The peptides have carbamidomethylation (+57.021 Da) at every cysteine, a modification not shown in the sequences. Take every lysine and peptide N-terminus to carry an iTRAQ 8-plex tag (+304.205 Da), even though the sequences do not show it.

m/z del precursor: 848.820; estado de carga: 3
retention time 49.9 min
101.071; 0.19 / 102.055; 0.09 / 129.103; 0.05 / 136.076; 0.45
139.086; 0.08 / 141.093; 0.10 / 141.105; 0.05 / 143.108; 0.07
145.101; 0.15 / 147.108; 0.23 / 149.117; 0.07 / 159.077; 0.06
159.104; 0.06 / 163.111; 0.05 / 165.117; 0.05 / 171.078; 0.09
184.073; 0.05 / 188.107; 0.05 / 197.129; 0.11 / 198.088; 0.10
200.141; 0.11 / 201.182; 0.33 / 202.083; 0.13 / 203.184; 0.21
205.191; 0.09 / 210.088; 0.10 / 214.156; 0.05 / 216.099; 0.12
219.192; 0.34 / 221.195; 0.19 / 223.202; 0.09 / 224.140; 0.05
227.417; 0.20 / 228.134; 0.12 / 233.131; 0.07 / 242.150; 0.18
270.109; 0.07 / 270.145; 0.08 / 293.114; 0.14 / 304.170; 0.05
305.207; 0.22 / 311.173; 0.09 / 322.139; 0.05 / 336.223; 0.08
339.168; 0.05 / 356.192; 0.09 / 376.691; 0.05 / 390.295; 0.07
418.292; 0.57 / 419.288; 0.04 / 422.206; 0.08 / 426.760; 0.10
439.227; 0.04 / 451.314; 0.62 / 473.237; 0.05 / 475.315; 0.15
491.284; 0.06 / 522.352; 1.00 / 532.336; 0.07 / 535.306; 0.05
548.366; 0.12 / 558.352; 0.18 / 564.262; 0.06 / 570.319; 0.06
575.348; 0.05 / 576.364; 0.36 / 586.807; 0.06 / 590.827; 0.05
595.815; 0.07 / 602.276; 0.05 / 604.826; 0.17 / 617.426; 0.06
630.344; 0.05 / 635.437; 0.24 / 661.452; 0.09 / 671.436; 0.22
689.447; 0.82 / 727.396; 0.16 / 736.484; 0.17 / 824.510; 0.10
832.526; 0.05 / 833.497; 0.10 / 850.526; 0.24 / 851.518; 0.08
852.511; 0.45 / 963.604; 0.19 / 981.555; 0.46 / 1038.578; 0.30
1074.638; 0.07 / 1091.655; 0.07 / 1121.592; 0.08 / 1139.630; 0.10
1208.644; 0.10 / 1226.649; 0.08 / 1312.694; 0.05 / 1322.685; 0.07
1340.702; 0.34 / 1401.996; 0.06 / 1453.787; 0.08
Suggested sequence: IGTIYEGTSNIQLNTIAK (99%)
Mods: only the fixed ones
Formula: C99[13C]14H190N28[15N]2O35
Share of listed intensity explained: 64%
Cleavages seen: 17 of 17
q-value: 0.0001
Measured neutral mass: 2543.438 Da
Annotation: 451.314: y_1 | 522.352: y_2 | 635.437: y_3 | 736.484: y_4 | 850.526: y_5 | 963.604: y_6 | 1091.655: y_7 | 418.292: b_1 | 475.315: b_2 | 576.364: b_3 | 689.447: b_4 | 852.511: b_5 | 981.555: b_6 | 1038.578: b_7 | 1139.630: b_8 | 1226.649: b_9 | 1340.702: b_10 | 1453.787: b_11 | 617.426: y_3-H2O | 832.526: y_5-H2O | 833.497: y_5-NH3 | 1074.638: y_7-NH3 | 558.352: b_3-H2O | 671.436: b_4-H2O | 1121.592: b_8-H2O | 1208.644: b_9-H2O | 1322.685: b_10-H2O | 390.295: a_1 | 548.366: a_3 | 661.452: a_4 | 824.510: a_5 | 1312.694: a_10 | 159.077: int. GT | 184.073: int. SN-H2O | 198.088: int. NT-H2O | 202.083: int. SN | 214.156: int. IQ-CO | 216.099: int. NT | 228.134: int. NI | 242.150: int. IQ | 293.114: int. YE | 356.192: int. NIQ | 101.071: immonium Q | 102.055: immonium E | 136.076: immonium Y

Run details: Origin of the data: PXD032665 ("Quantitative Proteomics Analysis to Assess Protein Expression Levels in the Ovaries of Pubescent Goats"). The biological source of the sample is Capra hircus. Experimental condition: strain: Anhui white goat; material: ovary; itraq mix: prepubertal and pubertal ovaries. The protease here was trypsin. For these measurements the instrument was Q Exactive HF.